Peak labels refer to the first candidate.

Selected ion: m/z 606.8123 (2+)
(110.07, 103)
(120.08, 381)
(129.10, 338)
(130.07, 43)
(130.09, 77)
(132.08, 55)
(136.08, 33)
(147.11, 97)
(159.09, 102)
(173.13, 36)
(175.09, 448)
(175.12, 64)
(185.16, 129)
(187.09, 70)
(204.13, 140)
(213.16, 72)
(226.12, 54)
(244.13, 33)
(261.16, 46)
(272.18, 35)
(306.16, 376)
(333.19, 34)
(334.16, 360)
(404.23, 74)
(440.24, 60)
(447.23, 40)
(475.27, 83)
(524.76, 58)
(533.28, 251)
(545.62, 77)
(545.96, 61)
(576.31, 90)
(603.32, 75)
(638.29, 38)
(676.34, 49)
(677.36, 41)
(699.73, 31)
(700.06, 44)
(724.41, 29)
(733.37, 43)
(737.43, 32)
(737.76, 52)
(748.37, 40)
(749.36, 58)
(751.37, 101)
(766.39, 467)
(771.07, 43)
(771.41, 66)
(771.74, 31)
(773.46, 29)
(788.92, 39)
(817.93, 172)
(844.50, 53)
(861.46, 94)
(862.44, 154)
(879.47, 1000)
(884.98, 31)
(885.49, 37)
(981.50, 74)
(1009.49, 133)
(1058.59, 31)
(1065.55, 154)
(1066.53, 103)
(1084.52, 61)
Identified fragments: y1 147.11, y2 204.13, y5 603.32, y6 766.39, y7 879.47, y7 2+ 440.24, y8 1065.55, y8 2+ 533.28, b2 334.16, b7 1009.49, y1-H2O 129.10, y1-NH3 130.09, y6-H2O 748.37, y7-H2O 861.46, b6-H2O 862.44, a2 306.16, a7 981.50, imm. F 120.08, imm. Y 136.08, imm. W 159.09
Interpretation: FWLYRNEGK
Chance of being right: 0.99
Close rivals: n/a
Chemical formula: C58H81N15O14
Calculated mass: 1211.6087 Da
Matched intensity: 60%
Backbone bonds with an ion: 6 of 8
Protein: Glycosyl hydrolase family 98 putative carbohydrate-binding module domain-containing protein (Amuc_0026, B2UL84)
Position in protein: 255-263

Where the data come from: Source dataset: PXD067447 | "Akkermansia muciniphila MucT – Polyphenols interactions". Sample: Akkermansia muciniphila ATCC BAA-835. Sample conditions: strain: MucT (ATCC BAA-835); material: cells; medium: basal medium; treatment: vehicle control; time: 21 h. Digested with trypsin. Instrument and fragmentation method: Orbitrap Exploris 480, HCD.